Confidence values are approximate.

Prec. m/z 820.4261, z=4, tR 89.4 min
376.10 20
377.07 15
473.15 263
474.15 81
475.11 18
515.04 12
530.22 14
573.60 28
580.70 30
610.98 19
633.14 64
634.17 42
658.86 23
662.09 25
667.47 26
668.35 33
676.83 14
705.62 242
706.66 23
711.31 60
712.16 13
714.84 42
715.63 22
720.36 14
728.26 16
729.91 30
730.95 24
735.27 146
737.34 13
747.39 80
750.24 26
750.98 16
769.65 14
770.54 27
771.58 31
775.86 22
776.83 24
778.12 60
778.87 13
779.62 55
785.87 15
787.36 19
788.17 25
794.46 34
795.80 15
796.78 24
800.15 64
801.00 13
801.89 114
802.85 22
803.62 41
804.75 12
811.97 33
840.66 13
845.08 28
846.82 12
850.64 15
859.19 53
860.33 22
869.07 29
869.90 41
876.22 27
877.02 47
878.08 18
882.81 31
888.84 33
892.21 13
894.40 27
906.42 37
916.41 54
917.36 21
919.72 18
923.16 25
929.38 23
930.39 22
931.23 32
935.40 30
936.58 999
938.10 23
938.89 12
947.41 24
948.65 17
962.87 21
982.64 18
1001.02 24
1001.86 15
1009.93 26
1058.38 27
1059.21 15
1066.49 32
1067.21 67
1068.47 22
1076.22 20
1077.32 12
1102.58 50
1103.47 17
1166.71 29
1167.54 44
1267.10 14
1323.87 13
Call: (tmt)-K(tmt)AEEDGNLLEC(cam)ISTLAEAENC(cam)PK(tmt)
Conf.: 99%
Elemental formula: C130[13C]12H235N32[15N]3O48S2
Theoretical neutral mass: 3277.6779 Da
Precursor mass error: -0.8 ppm
Explained intensity: 16%
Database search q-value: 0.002
From protein: PNMA family member 8B (Pnma8b, G3X9N3)
Residues: 423-445
Species: Mus musculus
Precursor neutral mass: 3277.675 Da
Order not shown by the fragments: K1-E4, D5-T14, A16-E17, P22-K23
Assigned peaks: 473.15 y2, 474.15 y2 iso1, 747.39 y4, 633.14 y3, 916.41 b4, 1066.49 b15^2, 876.22 y5, 1009.93 b14^2, 947.41 y6, 929.38 y6-18, 917.36 b4 iso1

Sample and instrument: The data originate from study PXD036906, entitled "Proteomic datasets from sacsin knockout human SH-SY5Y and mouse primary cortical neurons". Sample from Mus musculus. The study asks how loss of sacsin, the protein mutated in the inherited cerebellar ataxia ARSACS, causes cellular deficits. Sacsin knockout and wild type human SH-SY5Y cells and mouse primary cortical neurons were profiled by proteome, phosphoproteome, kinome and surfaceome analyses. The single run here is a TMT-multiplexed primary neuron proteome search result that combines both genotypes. The sample was digested using trypsin. Fragmentation by CID. The fragment scans are low resolution (about ±0.5 m/z).